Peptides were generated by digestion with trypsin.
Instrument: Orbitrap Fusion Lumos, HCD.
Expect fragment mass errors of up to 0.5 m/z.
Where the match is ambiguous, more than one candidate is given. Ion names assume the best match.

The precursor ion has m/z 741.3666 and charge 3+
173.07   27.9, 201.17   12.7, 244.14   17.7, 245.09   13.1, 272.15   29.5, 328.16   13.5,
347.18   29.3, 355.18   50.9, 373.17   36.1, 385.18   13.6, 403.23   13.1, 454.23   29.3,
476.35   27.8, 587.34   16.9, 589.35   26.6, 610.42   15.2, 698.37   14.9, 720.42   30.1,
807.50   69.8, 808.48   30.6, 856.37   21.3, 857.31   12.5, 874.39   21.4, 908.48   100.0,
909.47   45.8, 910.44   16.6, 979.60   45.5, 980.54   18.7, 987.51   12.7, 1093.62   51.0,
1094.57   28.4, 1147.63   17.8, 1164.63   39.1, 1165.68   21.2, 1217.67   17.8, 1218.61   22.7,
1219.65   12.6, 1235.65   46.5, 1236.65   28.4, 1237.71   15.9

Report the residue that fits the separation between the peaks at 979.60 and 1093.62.
Difference 114.02, in line with asparagine (N) (residue mass 114.04).

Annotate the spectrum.
347.18: y3+ +SLK, 476.35: y4+ +E, 589.35: y5+ +L, 720.42: y6+ +M, 807.50: y7+ +S, 908.48: y8+ +T, 979.60: y9+ +A, 1093.62: y10+ +N, 1164.63: y11+ +A, 1235.65: y12+ +A, 173.07: b2+ +DG, 272.15: b3+ +V, 373.17: b4+ +T, 587.34: b6+ +VD, 874.39: b9+ +ETG, 987.51: b10+ +I, 1217.67: y12-H2O+, 1218.61: y12-NH3+, 355.18: b4-H2O+, 454.23: b5-H2O+, 698.37: b7-H2O+, 856.37: b9-H2O+, 244.14: a3+, 808.48: y7+ 13C, 857.31: b9-H2O+ 13C, 909.47: y8+ 13C, 980.54: y9+ 13C, 1094.57: y10+ 13C, 1165.68: y11+ 13C, 1219.65: y12-NH3+ 13C, 1236.65: y12+ 13C

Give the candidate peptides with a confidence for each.
1) DGVTVDETGIAANATSMLESLK [99%]

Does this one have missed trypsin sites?
Zero.